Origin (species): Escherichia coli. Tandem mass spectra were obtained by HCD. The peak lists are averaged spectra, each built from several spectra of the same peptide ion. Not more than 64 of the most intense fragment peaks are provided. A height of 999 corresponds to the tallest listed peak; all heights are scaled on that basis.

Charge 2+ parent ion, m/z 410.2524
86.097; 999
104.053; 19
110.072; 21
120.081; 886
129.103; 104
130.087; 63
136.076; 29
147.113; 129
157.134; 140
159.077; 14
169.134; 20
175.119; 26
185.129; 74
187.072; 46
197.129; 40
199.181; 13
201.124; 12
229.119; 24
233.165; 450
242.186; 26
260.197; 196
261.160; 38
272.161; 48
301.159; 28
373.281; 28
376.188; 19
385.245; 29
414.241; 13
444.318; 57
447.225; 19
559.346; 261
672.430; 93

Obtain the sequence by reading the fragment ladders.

For the precursor at m/z 410.2524 in charge state 2+, the neutral mass is 818.490 Da.

The y ions, taken from the C-terminus, build up from water plus a proton (19.018):
y1 147.113: +128.095 = K
y2 260.197: +113.084 = L/I
y3 373.281: +113.084 = L/I
y4 444.318: +71.037 = A
y5 559.346: +115.028 = D
y6 672.430: +113.084 = L/I
What remains between the final y ion and the whole peptide (MH+)? 147.07 = F

The b ions, taken from the N-terminus, build up from a proton (1.007):
b2 261.160: +260.153 = possibly F + L/I (order not shown)
b3 376.188: +115.028 = D
b4 447.225: +71.037 = A
Delta (MH+ - H2O - last b): 354.26 = an unread stretch

For the matched peptide, FIDAIIK, the calculated mass is 818.490 Da. Caveat: nothing in these steps tells L from I.

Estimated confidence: 0.99
Explained peaks: 147.113: y1; 260.197: y2; 373.281: y3; 444.318: y4; 559.346: y5; 672.430: y6; 261.160: b2; 376.188: b3; 447.225: b4; 129.103: y1-H2O; 130.087: y1-NH3; 242.186: y2-H2O; 233.165: a2; 157.134: int AI-CO; 159.077: int DA-CO; 185.129: int AI; 187.072: int DA; 201.124: int ID-CO; 229.119: int ID; 86.097: immonium L/I; 120.081: immonium F